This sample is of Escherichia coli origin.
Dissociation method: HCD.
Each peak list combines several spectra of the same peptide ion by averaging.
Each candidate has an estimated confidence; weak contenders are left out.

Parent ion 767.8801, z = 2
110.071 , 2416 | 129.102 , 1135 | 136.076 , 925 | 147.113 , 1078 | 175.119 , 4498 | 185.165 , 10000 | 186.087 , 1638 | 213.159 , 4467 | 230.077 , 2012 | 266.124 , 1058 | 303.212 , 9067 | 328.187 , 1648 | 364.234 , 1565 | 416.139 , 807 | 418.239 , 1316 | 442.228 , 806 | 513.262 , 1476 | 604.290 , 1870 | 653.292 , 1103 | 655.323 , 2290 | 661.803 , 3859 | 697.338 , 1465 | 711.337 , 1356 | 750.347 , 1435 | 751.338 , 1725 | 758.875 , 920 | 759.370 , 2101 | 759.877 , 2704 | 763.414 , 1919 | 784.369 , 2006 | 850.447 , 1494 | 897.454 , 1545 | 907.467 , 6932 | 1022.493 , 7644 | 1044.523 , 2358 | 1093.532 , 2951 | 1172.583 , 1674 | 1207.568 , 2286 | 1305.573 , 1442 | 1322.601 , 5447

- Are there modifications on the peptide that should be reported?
  Nope.

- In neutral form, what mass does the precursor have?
  The value is 1533.746 Da, the product of (m/z − 1.00728) and 2.

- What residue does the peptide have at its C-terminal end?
  R (arginine).

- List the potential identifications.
  LVDNADGSTMLDKR, probability 0.99

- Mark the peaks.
  185.165 is a2 | 303.212 is y2 | 1022.493 is y9 | 907.467 is y8 | 1322.601 is y12 | 175.119 is y1 | 213.159 is b2 | 661.803 is y12^2 | 1093.532 is y10 | 759.877 is precursor-NH3^2 iso1 | 1207.568 is y11 | 759.370 is precursor-NH3^2 | 230.077 is internal DN | 763.414 is y6 | 604.290 is y11^2 | 328.187 is b3 | 186.087 is internal NA | 850.447 is y7 | 513.262 is b5 | 1305.573 is y12-NH3 | 711.337 is y13^2 | 418.239 is y3 | 653.292 is y12-NH3^2 | 758.875 is precursor-H2O^2 | 416.139 is internal DNAD | 442.228 is b4

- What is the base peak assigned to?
  The signal at m/z 185.165 is annotated a2: the first 2 residues (LV), charge 1+, minus CO.

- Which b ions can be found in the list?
  b2, b3, b4 and b5.

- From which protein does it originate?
  Transcriptional activator CadC (cadC, P23890), residues 278 to 291.

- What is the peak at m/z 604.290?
  The ion observed at m/z 604.290 is y11^2. It represents the last 11 residues (NADGSTMLDKR), charge 2+.